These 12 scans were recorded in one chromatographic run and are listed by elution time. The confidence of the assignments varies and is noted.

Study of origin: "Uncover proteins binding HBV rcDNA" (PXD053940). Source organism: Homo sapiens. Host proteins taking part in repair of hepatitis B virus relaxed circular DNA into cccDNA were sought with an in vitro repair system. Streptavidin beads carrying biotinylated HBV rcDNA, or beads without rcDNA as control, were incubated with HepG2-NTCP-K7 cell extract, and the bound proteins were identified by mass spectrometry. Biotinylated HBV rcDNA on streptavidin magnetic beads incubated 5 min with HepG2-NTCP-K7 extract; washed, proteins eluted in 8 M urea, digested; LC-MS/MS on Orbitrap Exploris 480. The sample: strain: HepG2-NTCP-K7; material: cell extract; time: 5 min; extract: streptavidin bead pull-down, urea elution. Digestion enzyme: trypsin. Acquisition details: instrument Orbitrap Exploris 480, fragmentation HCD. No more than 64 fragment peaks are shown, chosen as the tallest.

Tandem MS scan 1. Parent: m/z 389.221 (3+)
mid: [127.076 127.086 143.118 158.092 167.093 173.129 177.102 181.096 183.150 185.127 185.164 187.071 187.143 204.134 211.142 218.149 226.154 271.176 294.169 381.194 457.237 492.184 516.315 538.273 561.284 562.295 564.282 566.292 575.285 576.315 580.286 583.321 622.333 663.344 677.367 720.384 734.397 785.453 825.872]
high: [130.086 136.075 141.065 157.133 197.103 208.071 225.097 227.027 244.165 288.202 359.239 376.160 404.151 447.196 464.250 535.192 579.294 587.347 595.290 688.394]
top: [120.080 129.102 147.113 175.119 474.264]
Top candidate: SHRPTLDALR
Certainty: 99%
Labelled peaks:
158.09	y1-NH3
175.12	y1
197.10	a2
225.10	b2
271.18	y2-NH3
288.20	y2
359.24	y3
381.19	b3
457.24	y4-NH3
474.26	y4
561.28	b5-H2O
579.29	b5
583.32	p 2+
587.35	y5
688.39	y6
785.45	y7

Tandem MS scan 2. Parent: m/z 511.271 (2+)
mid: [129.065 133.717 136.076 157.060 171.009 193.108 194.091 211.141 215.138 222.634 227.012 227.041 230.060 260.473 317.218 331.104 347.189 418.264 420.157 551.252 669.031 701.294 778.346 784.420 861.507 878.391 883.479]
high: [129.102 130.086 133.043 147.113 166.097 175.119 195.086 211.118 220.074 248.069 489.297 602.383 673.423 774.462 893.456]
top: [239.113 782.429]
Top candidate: C(+57.02)STAIATGLK
Certainty: 99%
Labelled peaks:
129.10	y1-H2O
130.09	y1-NH3
133.04	a1
147.11	y1
220.07	a2
230.06	b2-H2O
248.07	b2
317.22	y3
331.10	b3-H2O
418.26	y4
420.16	b4
489.30	y5
602.38	y6
673.42	y7
774.46	y8
861.51	y9

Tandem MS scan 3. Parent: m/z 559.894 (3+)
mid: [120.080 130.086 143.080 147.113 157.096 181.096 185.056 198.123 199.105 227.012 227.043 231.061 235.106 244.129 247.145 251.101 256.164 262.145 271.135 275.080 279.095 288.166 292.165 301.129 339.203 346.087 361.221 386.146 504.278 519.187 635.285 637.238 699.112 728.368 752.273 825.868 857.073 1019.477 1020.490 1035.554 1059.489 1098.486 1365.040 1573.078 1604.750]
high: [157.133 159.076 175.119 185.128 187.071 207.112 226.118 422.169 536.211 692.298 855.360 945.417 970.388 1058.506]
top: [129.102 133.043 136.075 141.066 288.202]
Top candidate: ADDDYKDYGVNC(+57.02)DK
Certainty: 99%
Labelled peaks:
129.10	y1-H2O
130.09	y1-NH3
133.04	Imm-C(cam)
136.08	Imm-Y
147.11	y1
159.08	a2
187.07	b2
244.13	y2-H2O
346.09	int. DDD
422.17	y3
519.19	y4-NH3
536.21	y4
635.29	y5
692.30	y6
855.36	y7
970.39	y8
1098.49	y9

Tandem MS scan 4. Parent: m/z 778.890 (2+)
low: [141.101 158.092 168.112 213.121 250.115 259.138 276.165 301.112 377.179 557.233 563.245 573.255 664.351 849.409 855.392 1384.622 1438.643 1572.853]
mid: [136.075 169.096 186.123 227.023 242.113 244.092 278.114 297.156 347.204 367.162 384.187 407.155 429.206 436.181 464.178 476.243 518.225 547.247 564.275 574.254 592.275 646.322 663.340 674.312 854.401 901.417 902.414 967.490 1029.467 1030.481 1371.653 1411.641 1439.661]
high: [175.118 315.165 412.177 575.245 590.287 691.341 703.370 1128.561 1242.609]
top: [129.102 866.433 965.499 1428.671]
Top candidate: KGENYVYINEATR
Certainty: 99%
Labelled peaks:
136.08	Imm-Y
158.09	y1-NH3
168.11	b2-H2O
169.10	b2-NH3
175.12	y1
186.12	b2
244.09	int. EN
250.12	int. NY-CO
259.14	y2-NH3
276.17	y2
278.11	int. NY
297.16	b3-H2O
301.11	int. GEN
315.17	b3
347.20	y3
377.18	int. NYV
407.16	int. ENY
412.18	b4-NH3
429.21	b4
464.18	int. GENY
476.24	y4
564.28	a5
573.26	y5-NH3
574.25	b5-H2O
575.25	b5-NH3
590.29	y5
592.28	b5
663.34	a6
674.31	b6-NH3
691.34	b6
703.37	y6
849.41	y7-NH3
854.40	b7
866.43	y7
965.50	y8
967.49	b8
1128.56	y9
1242.61	y10
1371.65	y11
1411.64	y12-NH3
1428.67	y12

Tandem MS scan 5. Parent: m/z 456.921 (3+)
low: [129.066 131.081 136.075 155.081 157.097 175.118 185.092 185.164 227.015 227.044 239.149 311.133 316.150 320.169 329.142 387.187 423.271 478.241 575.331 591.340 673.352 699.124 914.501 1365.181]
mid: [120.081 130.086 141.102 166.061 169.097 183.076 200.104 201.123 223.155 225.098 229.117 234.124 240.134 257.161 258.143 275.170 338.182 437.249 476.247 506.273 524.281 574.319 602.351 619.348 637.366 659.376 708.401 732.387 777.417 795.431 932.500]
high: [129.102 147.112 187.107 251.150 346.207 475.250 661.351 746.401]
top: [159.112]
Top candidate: SVIHSLASVEAQK
Certainty: 99%
Labelled peaks:
129.10	y1-H2O
130.09	y1-NH3
147.11	y1
159.11	a2
169.10	b2-H2O
187.11	b2
200.10	int. AQ
201.12	int. SL
223.16	int. IH-CO
225.10	int. HS
229.12	int. VE
251.15	int. IH
257.16	y2-H2O
258.14	y2-NH3
275.17	y2
311.13	int. EAQ-H2O
316.15	int. SVE
320.17	int. IHS-H2O
329.14	int. EAQ
338.18	int. IHS
346.21	y3
387.19	int. ASVE
437.25	b4
475.25	y4
506.27	b5-H2O
524.28	b5
574.32	y5
619.35	b6-H2O
637.37	b6
661.35	y6
708.40	b7
732.39	y7
777.42	b8-H2O
795.43	b8
932.50	y9

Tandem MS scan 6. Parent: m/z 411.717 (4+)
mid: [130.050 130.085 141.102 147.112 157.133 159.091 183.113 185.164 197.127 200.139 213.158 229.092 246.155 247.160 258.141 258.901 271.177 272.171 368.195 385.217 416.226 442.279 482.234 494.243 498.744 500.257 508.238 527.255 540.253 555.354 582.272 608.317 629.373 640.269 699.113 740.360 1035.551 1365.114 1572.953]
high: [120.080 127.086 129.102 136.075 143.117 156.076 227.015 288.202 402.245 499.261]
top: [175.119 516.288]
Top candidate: RRDELSEEINNLR
Certainty: 90%
Labelled peaks:
175.12	y1
229.09	int. NN
271.18	y2-NH3
288.20	y2
385.22	y3-NH3
402.25	y3
499.26	y4-NH3
508.24	b8 2+
516.29	y4
540.25	b4-NH3
629.37	y5
740.36	b6-NH3

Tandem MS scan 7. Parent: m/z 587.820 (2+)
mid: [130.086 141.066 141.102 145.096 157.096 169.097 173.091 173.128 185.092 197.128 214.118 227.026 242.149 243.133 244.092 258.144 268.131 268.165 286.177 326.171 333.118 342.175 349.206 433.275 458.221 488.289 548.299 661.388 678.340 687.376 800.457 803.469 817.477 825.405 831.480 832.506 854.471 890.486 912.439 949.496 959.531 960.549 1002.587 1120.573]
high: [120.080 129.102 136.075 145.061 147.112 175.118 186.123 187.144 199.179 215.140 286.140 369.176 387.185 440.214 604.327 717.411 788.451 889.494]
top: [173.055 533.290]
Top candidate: GDLTTAIDQIK
Certainty: 75%
Other contenders: GDLTATIDQIK (15%)
Labelled peaks under the best match:
129.10	y1-H2O
130.09	y1-NH3
145.06	a2
147.11	y1
173.06	b2
258.14	a3
268.13	b3-H2O
268.17	int. TAI-H2O
286.14	b3
286.18	int. TAI
369.18	b4-H2O
387.19	b4
788.45	y7
889.49	y8
1002.59	y9

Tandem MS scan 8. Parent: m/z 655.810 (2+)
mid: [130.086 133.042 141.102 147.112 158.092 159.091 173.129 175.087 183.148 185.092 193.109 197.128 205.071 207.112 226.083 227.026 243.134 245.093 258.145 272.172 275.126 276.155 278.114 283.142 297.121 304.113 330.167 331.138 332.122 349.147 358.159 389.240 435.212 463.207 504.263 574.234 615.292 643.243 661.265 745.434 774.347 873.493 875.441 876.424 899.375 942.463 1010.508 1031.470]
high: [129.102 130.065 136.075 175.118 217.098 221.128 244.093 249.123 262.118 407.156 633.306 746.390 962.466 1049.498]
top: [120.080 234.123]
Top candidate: NFSSEIEDLEK
Certainty: 99%
Labelled peaks:
120.08	Imm-F
129.10	y1-H2O
130.09	y1-NH3
147.11	y1
234.12	a2
243.13	int. EI
245.09	b2-NH3
258.15	y2-H2O
262.12	b2
276.16	y2
304.11	int. SSE
330.17	int. SEI
331.14	b3-H2O
332.12	b3-NH3
349.15	b3
358.16	int. IED
389.24	y3
504.26	y4
615.29	y5-H2O
633.31	y5
746.39	y6
875.44	y7
962.47	y8
1049.50	y9

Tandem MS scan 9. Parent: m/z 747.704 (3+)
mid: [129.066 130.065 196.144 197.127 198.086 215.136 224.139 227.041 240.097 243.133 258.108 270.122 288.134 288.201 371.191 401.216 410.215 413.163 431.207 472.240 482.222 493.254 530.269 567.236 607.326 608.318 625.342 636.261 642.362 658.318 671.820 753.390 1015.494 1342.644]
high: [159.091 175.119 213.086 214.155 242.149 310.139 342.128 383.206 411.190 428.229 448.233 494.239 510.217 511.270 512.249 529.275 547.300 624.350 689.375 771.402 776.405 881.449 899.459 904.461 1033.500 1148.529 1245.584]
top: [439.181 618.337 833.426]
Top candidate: QIWTLEQPPDEAGSAAVC(+57.02)LR
Certainty: 99%
Labelled peaks:
129.07	int. AG
159.09	Imm-W
175.12	y1
197.13	int. TL-H2O
213.09	int. PD
214.16	a2
215.14	int. TL
224.14	b2-H2O
240.10	int. EQ-H2O
242.15	b2
243.13	int. LE
258.11	int. EQ
270.12	int. WT-H2O
288.13	int. WT
288.20	y2
310.14	int. PPD
342.13	int. PDE
371.19	int. LEQ
383.21	int. IWT-H2O
401.22	int. IWT
410.22	b3-H2O
413.16	int. PDEA
428.23	b3
431.21	y3-NH3
439.18	int. PPDE
448.23	y3
472.24	int. TLEQ
510.22	int. PPDEA
511.27	b4-H2O
512.25	b4-NH3
529.28	b4
530.27	y4-NH3
547.30	y4
567.24	int. PPDEAG
618.34	y5
624.35	b5-H2O
642.36	b5
671.82	y13 2+
689.38	y6
753.39	b6-H2O
771.40	b6
776.41	y7
833.43	y8
881.45	b7-H2O
899.46	b7
904.46	y9
1015.49	y10-H2O
1033.50	y10
1148.53	y11
1245.58	y12
1342.64	y13

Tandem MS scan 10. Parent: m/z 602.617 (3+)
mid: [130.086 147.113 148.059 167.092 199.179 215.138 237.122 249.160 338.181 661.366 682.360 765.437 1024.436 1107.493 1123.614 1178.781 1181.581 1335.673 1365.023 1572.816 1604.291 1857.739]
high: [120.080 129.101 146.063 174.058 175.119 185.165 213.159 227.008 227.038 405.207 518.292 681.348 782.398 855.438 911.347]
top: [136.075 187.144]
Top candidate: (+42.01)-MEEGHGLDLTYITER
Certainty: 99%
Labelled peaks:
136.08	Imm-Y
146.06	a1
174.06	b1
175.12	y1
187.14	int. LT-CO
215.14	int. LT
405.21	y3
518.29	y4
681.35	y5
782.40	y6
911.35	b8
1024.44	b9
1107.49	b10-H2O
1123.61	y9

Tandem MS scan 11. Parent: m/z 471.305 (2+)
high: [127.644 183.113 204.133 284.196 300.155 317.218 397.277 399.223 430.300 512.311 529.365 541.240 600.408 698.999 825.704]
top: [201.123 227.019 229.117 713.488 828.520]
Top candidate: IDLAVLLGK
Certainty: 99%
Labelled peaks:
201.12	a2
204.13	y2
229.12	b2
284.20	int. LAV
300.16	int. DLA
317.22	y3
397.28	int. LAVL
399.22	int. DLAV
430.30	y4
512.31	b5
529.37	y5
600.41	y6
713.49	y7
828.52	y8

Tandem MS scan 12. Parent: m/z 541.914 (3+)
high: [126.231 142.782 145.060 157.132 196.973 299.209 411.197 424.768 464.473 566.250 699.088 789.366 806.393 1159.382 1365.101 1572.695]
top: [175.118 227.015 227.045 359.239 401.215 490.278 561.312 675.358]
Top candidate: SGGGGLMEEMNAMLAR
Certainty: 90%
Labelled peaks:
145.06	b2
175.12	y1
359.24	y3
411.20	b6-H2O
490.28	y4
561.31	y5
675.36	y6
789.37	y7-NH3
806.39	y7